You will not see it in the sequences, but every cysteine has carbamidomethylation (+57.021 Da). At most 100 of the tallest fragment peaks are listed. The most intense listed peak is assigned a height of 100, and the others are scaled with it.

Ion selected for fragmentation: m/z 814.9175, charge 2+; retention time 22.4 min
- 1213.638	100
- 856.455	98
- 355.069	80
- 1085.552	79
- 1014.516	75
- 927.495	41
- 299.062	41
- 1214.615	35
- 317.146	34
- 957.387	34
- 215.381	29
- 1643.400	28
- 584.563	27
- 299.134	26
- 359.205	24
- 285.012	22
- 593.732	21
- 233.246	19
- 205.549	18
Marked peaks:
| m/z | ion |
|---|---|
| 359.205 | y3 +SPR |
| 856.455 | y7 |
| 927.495 | y8 +A |
| 1014.516 | y9 +S |
| 1085.552 | y10 +A |
| 1213.638 | y12 +GA |
| 317.146 | b3 +TSQ |
| 299.134 | b3-H2O |
Sequence: TSQVGAASAPAK[Lactyl]ESPR
Probability: 0.40
Also possible: none found

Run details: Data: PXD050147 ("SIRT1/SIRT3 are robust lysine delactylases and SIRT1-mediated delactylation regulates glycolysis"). The sample was taken from Homo sapiens. The sample: strain: HepG2; material: cells; health: hepatoblastoma; genotype: SIRT1 knockout; extract: lysine lactylation peptide enrichment (pan anti-Kla). Peptides were produced with trypsin as the protease. Which instrument and fragmentation? Q Exactive HF and HCD.